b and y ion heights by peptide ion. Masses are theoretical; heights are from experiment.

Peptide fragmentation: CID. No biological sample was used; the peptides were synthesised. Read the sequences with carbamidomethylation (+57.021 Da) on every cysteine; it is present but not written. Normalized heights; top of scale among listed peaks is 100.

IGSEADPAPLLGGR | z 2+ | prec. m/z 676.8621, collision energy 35
[232.140, 1] (y2)
[258.145, 1] (b3)
[289.162, 8] (y3)
[342.214, 1] (y7²⁺)
[387.187, 4] (b4)
[390.740, 3] (y8²⁺)
[402.246, 6] (y4)
[448.253, 2] (y9²⁺)
[458.225, 4] (b5)
[515.330, 2] (y5)
[548.293, 4] (y11²⁺)
[573.251, 41] (b6)
[591.809, 8] (y12²⁺)
[612.383, 26] (y6)
[620.320, 7] (y13²⁺)
[670.304, 1] (b7)
[683.420, 3] (y7)
[741.341, 14] (b8)
[780.473, 100] (y8)
[838.394, 3] (b9)
[895.500, 29] (y9)
[951.478, 5] (b10)
[966.537, 14] (y10)
[1064.562, 7] (b11)
[1095.579, 2] (y11)
[1121.584, 1] (b12)
[1178.605, 2] (b13)
[1182.611, 1] (y12)
[1239.633, 1] (y13)

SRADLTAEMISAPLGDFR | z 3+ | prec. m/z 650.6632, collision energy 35
[219.111, 1] (y3²⁺)
[244.140, 2] (b2)
[272.148, 1] (b5²⁺)
[304.164, 1] (y5²⁺)
[315.178, 1] (b3)
[322.187, 6] (y2)
[352.690, 13] (y6²⁺)
[358.190, 1] (b7²⁺)
[388.208, 3] (y7²⁺)
[430.204, 1] (b4)
[431.725, 3] (y8²⁺)
[437.214, 2] (y3)
[488.232, 17] (b9²⁺)
[488.267, 17] (y9²⁺)
[494.236, 9] (y4)
[543.289, 4] (b5)
[544.774, 31] (b10²⁺)
[588.290, 26] (b11²⁺)
[607.320, 3] (y5)
[618.308, 7] (y11²⁺)
[623.808, 52] (b12²⁺)
[644.336, 1] (b6)
[672.335, 4] (b13²⁺)
[704.350, 100] (y13²⁺)
[704.373, 100] (y6)
[715.373, 3] (b7)
[728.877, 9] (b14²⁺)
[757.388, 4] (b15²⁺)
[760.893, 1] (y14²⁺)
[775.410, 19] (y7)
[814.901, 6] (b16²⁺)
[818.406, 27] (y15²⁺)
[844.416, 8] (b8)
[853.925, 5] (y16²⁺)
[862.442, 35] (y8)
[888.435, 2] (b17²⁺)
[975.456, 17] (b9)
[975.526, 17] (y9)
[1088.541, 2] (b10)
[1106.566, 1] (y10)
[1175.573, 1] (b11)
[1246.610, 6] (b12)

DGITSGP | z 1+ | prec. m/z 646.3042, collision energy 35
[260.124, 8] (y3)
[286.140, 6] (b3)
[361.172, 57] (y4)
[387.187, 28] (b4)
[474.219, 48] (b5)
[474.256, 48] (y5)
[531.241, 100] (b6)
[531.277, 100] (y6)

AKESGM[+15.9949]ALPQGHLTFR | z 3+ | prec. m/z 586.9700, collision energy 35
[175.119, 1] (y1)
[200.139, 9] (b2)
[310.639, 1] (b6²⁺)
[322.187, 1] (y2)
[329.182, 7] (b3)
[337.193, 5] (y5²⁺)
[346.158, 2] (b7²⁺)
[365.703, 6] (y6²⁺)
[402.700, 7] (b8²⁺)
[416.214, 3] (b4)
[423.235, 12] (y3)
[473.235, 2] (b5)
[478.259, 52] (y8²⁺)
[515.255, 4] (b10²⁺)
[534.801, 11] (y9²⁺)
[536.319, 15] (y4)
[543.766, 2] (b11²⁺)
[570.320, 12] (y10²⁺)
[612.296, 6] (b12²⁺)
[620.271, 3] (b6)
[643.837, 5] (y11²⁺)
[668.838, 7] (b13²⁺)
[672.348, 15] (y12²⁺)
[673.378, 8] (y5)
[691.308, 14] (b7)
[715.864, 48] (y13²⁺)
[719.361, 3] (b14²⁺)
[730.399, 18] (y6)
[780.385, 100] (y14²⁺)
[804.392, 23] (b8)
[844.433, 1] (y15²⁺)
[858.458, 3] (y7)
[901.445, 1] (b9)
[955.511, 60] (y8)
[1029.503, 2] (b10)
[1068.595, 2] (y9)
[1086.525, 2] (b11)
[1139.632, 1] (y10)

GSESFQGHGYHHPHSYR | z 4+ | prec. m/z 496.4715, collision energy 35
[145.061, 16] (b2)
[175.119, 2] (y1)
[188.096, 1] (y4³⁺)
[213.111, 1] (y3²⁺)
[220.447, 1] (y5³⁺)
[266.133, 1] (y6³⁺)
[274.103, 8] (b3)
[281.640, 3] (y4²⁺)
[311.819, 1] (y7³⁺)
[330.167, 100] (y5²⁺)
[338.182, 2] (y2)
[361.135, 14] (b4)
[366.174, 1] (y8³⁺)
[385.181, 3] (y9³⁺)
[396.500, 1] (b11³⁺)
[398.696, 14] (y6²⁺)
[415.675, 1] (b8²⁺)
[425.214, 13] (y3)
[444.186, 2] (b9²⁺)
[449.875, 49] (y11³⁺)
[467.226, 6] (y7²⁺)
[474.538, 7] (b13³⁺)
[492.561, 1] (y12³⁺)
[508.204, 3] (b5)
[525.717, 1] (b10²⁺)
[548.757, 5] (y8²⁺)
[562.273, 6] (y4)
[577.268, 36] (y9²⁺)
[594.247, 4] (b11²⁺)
[636.262, 12] (b6)
[642.619, 2] (y16³⁺)
[645.797, 27] (y10²⁺)
[659.326, 20] (y5)
[662.776, 20] (b12²⁺)
[674.308, 11] (y11²⁺)
[693.284, 2] (b7)
[738.337, 3] (y12²⁺)
[796.385, 2] (y6)
[811.872, 1] (y13²⁺)
[823.348, 1] (b15²⁺)
[855.388, 1] (y14²⁺)
[904.880, 1] (b16²⁺)
[933.444, 1] (y7)
[963.425, 1] (y16²⁺)
[1050.427, 1] (b10)
[1153.529, 1] (y9)

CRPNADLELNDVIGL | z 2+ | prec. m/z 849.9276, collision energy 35
[302.207, 5] (y3)
[317.139, 3] (b2)
[401.276, 1] (y4)
[414.192, 1] (b3)
[414.195, 1] (b7²⁺)
[478.716, 1] (b8²⁺)
[516.303, 1] (y5)
[528.235, 1] (b4)
[535.258, 2] (b9²⁺)
[592.280, 2] (b10²⁺)
[599.272, 3] (b5)
[630.346, 2] (y6)
[649.793, 43] (b11²⁺)
[699.328, 100] (b12²⁺)
[714.299, 6] (b6)
[743.430, 5] (y7)
[755.870, 84] (b13²⁺)
[784.380, 29] (b14²⁺)
[827.383, 13] (b7)
[872.472, 3] (y8)
[956.425, 14] (b8)
[985.556, 2] (y9)
[1069.510, 12] (b9)
[1100.583, 1] (y10)
[1171.620, 1] (y11)
[1183.552, 7] (b10)
[1285.663, 1] (y12)
[1298.579, 6] (b11)
[1382.716, 5] (y13)
[1397.648, 23] (b12)
[1510.732, 1] (b13)
[1567.753, 1] (b14)

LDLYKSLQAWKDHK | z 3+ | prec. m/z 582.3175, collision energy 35
[200.103, 1] (y3²⁺)
[229.118, 4] (b2)
[264.150, 1] (y4²⁺)
[284.172, 11] (y2)
[317.184, 1] (b5²⁺)
[342.202, 4] (b3)
[357.190, 1] (y5²⁺)
[360.700, 1] (b6²⁺)
[399.199, 1] (y3)
[417.242, 1] (b7²⁺)
[456.738, 1] (y7²⁺)
[481.271, 1] (b8²⁺)
[505.266, 2] (b4)
[513.280, 1] (y8²⁺)
[516.790, 1] (b9²⁺)
[527.294, 2] (y4)
[556.796, 5] (y9²⁺)
[620.844, 5] (y10²⁺)
[633.361, 2] (b5)
[673.877, 1] (b11²⁺)
[702.375, 8] (y11²⁺)
[713.373, 3] (y5)
[720.393, 1] (b6)
[731.390, 100] (b12²⁺)
[758.917, 11] (y12²⁺)
[784.410, 3] (y6)
[799.920, 20] (b13²⁺)
[816.431, 10] (y13²⁺)
[833.477, 2] (b7)
[912.469, 1] (y7)
[961.535, 2] (b8)
[1025.553, 1] (y8)
[1032.572, 3] (b9)
[1112.585, 1] (y9)
[1218.652, 2] (b10)
[1240.680, 1] (y10)
[1346.747, 1] (b11)
[1461.774, 1] (b12)
[1516.827, 1] (y12)

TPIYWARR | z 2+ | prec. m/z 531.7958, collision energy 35
[175.119, 70] (y1)
[199.108, 13] (b2)
[294.672, 23] (y4²⁺)
[312.192, 34] (b3)
[331.220, 7] (y2)
[376.204, 32] (y5²⁺)
[402.257, 26] (y3)
[432.746, 43] (y6²⁺)
[444.740, 2] (b7²⁺)
[475.255, 31] (b4)
[481.272, 100] (y7²⁺)
[588.336, 34] (y4)
[661.334, 8] (b5)
[732.372, 10] (b6)
[751.400, 45] (y5)
[864.484, 14] (y6)
[888.473, 100] (b7)

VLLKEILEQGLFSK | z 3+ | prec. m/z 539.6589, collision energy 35
[213.160, 12] (b2)
[234.145, 3] (y2)
[247.652, 1] (y4²⁺)
[276.163, 1] (y5²⁺)
[326.244, 2] (b3)
[340.192, 4] (y6²⁺)
[348.736, 1] (b6²⁺)
[381.213, 8] (y3)
[405.278, 10] (b7²⁺)
[454.339, 1] (b4)
[461.256, 5] (y8²⁺)
[469.800, 15] (b8²⁺)
[494.297, 4] (y4)
[517.798, 1] (y9²⁺)
[533.829, 1] (b9²⁺)
[551.319, 21] (y5)
[562.340, 3] (b10²⁺)
[582.319, 1] (y10²⁺)
[583.381, 1] (b5)
[618.882, 3] (b11²⁺)
[646.366, 4] (y11²⁺)
[679.377, 19] (y6)
[692.416, 1] (b12²⁺)
[696.465, 12] (b6)
[702.909, 100] (y12²⁺)
[735.932, 2] (b13²⁺)
[759.451, 11] (y13²⁺)
[808.420, 11] (y7)
[809.549, 15] (b7)
[921.504, 1] (y8)
[938.592, 5] (b8)
[1034.588, 1] (y9)
[1066.651, 1] (b9)
[1123.672, 1] (b10)
[1163.631, 1] (y10)
[1236.756, 1] (b11)

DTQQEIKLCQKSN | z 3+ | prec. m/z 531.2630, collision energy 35
[217.082, 12] (b2)
[220.093, 2] (y2)
[238.627, 1] (y4²⁺)
[345.140, 5] (b3)
[348.188, 4] (y3)
[375.184, 8] (y6²⁺)
[422.214, 5] (b7²⁺)
[473.199, 14] (b4)
[476.246, 19] (y4)
[478.756, 5] (b8²⁺)
[558.771, 6] (b9²⁺)
[602.242, 20] (b5)
[622.801, 3] (b10²⁺)
[624.324, 100] (y10²⁺)
[636.277, 23] (y5)
[688.354, 68] (y11²⁺)
[715.326, 16] (b6)
[730.364, 16] (b12²⁺)
[738.877, 2] (y12²⁺)
[749.361, 9] (y6)
[843.421, 5] (b7)
[877.456, 1] (y7)
[956.505, 2] (b8)
[990.540, 1] (y8)
[1116.535, 1] (b9)
[1119.583, 1] (y9)
[1244.594, 1] (b10)

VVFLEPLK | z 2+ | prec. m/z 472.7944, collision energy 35
[147.113, 1] (y1)
[199.144, 24] (b2)
[260.197, 1] (y2)
[346.213, 4] (b3)
[357.250, 2] (y3)
[373.726, 8] (y6²⁺)
[423.260, 1] (y7²⁺)
[459.297, 2] (b4)
[486.292, 5] (y4)
[588.339, 2] (b5)
[599.376, 9] (y5)
[685.392, 1] (b6)
[746.445, 100] (y6)
[798.476, 1] (b7)
[845.513, 2] (y7)